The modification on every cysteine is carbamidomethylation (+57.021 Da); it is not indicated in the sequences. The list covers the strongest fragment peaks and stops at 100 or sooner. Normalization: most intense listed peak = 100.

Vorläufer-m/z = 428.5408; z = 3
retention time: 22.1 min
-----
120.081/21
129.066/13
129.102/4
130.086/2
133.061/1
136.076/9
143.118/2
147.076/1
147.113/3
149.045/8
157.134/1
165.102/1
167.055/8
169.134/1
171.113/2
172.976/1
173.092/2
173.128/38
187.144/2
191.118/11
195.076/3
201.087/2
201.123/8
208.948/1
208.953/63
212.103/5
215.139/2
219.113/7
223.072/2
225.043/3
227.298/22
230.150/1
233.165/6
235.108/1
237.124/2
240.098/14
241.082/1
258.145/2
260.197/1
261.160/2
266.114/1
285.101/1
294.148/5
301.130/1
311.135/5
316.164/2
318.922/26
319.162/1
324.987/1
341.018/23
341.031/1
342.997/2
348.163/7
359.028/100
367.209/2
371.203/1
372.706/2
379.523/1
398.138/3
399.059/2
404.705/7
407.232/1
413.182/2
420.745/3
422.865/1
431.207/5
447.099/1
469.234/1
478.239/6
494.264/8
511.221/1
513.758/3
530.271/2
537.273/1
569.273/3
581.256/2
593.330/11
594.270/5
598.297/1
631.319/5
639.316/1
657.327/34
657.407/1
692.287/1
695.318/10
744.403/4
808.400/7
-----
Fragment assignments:
ion	m/z
y_1 +K	147.113
y_2 +M(ox)	294.148
y_3 +H	431.207
y_4 +Y	594.270
y_5 +T	695.318
y_5 2+	348.163
y_6 +L	808.400
y_6 2+	404.705
y_7 2+ +F	478.239
y_7 3+	319.162
y_8 2+ +A	513.758
y_1-H2O	129.102
y_1-NH3	130.086
y_2-CH4SO	230.150
y_3-CH4SO	367.209
y_4-CH4SO	530.271
y_5-CH4SO	631.319
y_5-CH4SO 2+	316.164
y_6-CH4SO	744.403
y_6-CH4SO 2+	372.706
y_7-H2O 2+	469.234
y_9-NH3 2+	569.273
b_2-H2O	240.098
b_2-NH3	241.082
b_3-H2O	311.135
p-NH3 3+	422.865
F immonium	120.081
Y immonium	136.076
Proposed peptide: EQAFLTYHM(ox)K, near certain, 99%
Mods: oxidation on M9
Chemical formula: C58H86N14O17S
Monoisotopic mass: 1282.6016 Da
Precursor error: -0.8 ppm
Explained intensity: 23%
Backbone bonds with an ion: 8 of 9
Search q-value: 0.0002
From protein: Macrophage mannose receptor 1 (MRC1, P22897)

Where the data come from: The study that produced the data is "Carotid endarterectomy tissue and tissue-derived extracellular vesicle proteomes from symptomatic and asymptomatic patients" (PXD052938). In terms of species, the sample is from Homo sapiens. Digest: trypsin. Spectra from Orbitrap Exploris 480, fragmentation method HCD.